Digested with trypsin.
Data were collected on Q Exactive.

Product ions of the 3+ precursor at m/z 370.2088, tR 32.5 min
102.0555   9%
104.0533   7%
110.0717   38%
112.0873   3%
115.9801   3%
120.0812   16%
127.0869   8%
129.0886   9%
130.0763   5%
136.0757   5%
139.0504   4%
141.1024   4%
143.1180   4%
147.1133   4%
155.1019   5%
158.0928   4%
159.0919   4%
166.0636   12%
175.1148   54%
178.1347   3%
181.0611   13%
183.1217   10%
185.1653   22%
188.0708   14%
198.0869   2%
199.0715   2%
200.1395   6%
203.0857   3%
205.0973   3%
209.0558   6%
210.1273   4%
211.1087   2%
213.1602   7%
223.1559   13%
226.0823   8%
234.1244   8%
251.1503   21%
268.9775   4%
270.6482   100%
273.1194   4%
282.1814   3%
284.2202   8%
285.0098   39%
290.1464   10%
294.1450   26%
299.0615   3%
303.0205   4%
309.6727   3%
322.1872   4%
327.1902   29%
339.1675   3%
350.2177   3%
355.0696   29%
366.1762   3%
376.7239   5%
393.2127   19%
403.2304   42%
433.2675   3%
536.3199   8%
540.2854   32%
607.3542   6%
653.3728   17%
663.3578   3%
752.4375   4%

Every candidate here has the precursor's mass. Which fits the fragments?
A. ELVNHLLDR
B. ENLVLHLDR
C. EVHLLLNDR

The answer is B, ENLVLHLDR. Matches (b and y ions) = 4 for A, 9 for B and 2 for C.

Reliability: firm
Peaks accounted for: a1 (102.0555), immonium H (110.0717), immonium R-NH3 (112.0873), y1-NH3 (158.0928), int. LV-CO (185.1653), int. LV (213.1602), int. LH-CO (223.1559), b2-H2O (226.0823), int. LH (251.1503), y4++ (270.6482), y2-NH3 (273.1194), y2 (290.1464), y5++ (327.1902), b3-H2O (339.1675), int. VLH (350.2177), int. HLD (366.1762), y6++ (376.7239), y3 (403.2304), y7++ (433.2675), y4 (540.2854), y5 (653.3728), y6 (752.4375)